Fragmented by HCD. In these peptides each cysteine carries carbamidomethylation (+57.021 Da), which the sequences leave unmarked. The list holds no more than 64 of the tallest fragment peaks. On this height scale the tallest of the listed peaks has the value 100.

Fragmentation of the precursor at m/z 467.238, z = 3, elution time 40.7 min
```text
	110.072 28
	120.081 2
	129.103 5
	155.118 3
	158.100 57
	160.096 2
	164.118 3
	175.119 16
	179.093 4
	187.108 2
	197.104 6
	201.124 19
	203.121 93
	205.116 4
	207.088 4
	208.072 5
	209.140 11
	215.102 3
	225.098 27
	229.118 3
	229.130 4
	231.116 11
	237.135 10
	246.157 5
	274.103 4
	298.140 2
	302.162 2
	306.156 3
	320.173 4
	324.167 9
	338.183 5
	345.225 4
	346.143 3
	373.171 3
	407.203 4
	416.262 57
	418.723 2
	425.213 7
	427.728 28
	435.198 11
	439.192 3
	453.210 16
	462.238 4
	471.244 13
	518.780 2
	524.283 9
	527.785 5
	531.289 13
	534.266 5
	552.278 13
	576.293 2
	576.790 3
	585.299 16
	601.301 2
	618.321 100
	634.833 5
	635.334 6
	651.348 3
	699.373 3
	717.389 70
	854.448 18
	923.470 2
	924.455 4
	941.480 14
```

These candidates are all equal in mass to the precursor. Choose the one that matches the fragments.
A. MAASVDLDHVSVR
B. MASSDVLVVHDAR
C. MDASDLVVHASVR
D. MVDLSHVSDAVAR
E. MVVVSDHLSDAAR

Option D, MVDLSHVSDAVAR.

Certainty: very high
Matched peaks:
mz,ion
618.321,y6
203.121,a2
717.389,y7
416.262,y4
427.728,y8^2
110.072,imm H
225.098,internal-SH
201.124,internal-LS
854.448,y8
175.119,y1
585.299,y11^2
453.210,internal-DLSH
941.480,y9
471.244,y9^2
531.289,y5
209.140,internal-HV-28
231.116,b2
237.135,internal-HV
324.167,internal-SHV
197.104,internal-SH-28
635.334,y12^2 iso1
527.785,y10^2
634.833,y12^2
246.157,y2
338.183,internal-LSH
207.088,internal-SH-18
345.225,y3
274.103,internal-SDA
320.173,internal-LSH-18
229.130,y2-17
462.238,y9-18^2
924.455,y9-17
373.171,internal-VSDA
215.102,internal-VD
229.118,internal-DL
576.790,y11-17^2
346.143,b3
439.192,internal-HVSD
699.373,y7-18
306.156,internal-SHV-18
576.293,y11-18^2
923.470,y9-18
187.108,internal-VS
518.780,y10-18^2
418.723,y8-18^2